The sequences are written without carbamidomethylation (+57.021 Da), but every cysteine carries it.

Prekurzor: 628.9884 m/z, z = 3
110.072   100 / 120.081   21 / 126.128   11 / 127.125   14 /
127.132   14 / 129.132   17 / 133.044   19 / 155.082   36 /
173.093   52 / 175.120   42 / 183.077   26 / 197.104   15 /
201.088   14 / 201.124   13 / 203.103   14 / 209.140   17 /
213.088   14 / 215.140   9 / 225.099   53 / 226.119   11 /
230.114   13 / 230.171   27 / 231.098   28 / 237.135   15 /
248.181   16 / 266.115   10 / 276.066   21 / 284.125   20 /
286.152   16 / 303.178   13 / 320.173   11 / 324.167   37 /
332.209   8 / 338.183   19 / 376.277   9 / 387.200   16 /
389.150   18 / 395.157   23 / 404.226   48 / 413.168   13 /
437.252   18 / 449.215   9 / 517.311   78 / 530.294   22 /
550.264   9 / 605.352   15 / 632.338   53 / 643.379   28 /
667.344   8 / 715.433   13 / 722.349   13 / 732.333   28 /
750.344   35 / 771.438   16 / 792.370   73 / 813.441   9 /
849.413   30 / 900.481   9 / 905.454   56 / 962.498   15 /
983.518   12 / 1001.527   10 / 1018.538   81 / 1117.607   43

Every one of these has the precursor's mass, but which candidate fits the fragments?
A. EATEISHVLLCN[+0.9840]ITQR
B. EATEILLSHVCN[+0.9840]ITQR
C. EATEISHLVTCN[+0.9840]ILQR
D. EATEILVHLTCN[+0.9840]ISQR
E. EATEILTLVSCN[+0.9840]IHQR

A; EATEISHVLLCN[+0.9840]ITQR.

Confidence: 0.99
Annotation:
110.072	H immonium
133.044	C(cam) immonium
173.093	a2
175.120	y1
183.077	b2-H2O
197.104	internal-SH-CO
201.088	b2
201.124	internal-IS
203.103	internal-TE-CO
209.140	internal-HV-CO
213.088	internal-TE-H2O
215.140	internal-IT
225.099	internal-SH
230.114	internal-TQ
231.098	internal-TE
237.135	internal-HV
276.066	internal-CN[+0.9840]
284.125	b3-H2O
286.152	y2-NH3
303.178	y2
320.173	internal-ISH-H2O
324.167	internal-SHV
338.183	internal-ISH
387.200	y3-NH3
389.150	internal-LCN[+0.9840]
404.226	y3
413.168	b4-H2O
437.252	internal-ISHV
517.311	y4
632.338	y5
750.344	b7-H2O
792.370	y6
849.413	b8-H2O
905.454	y7
962.498	b9-H2O
1018.538	y8
1117.607	y9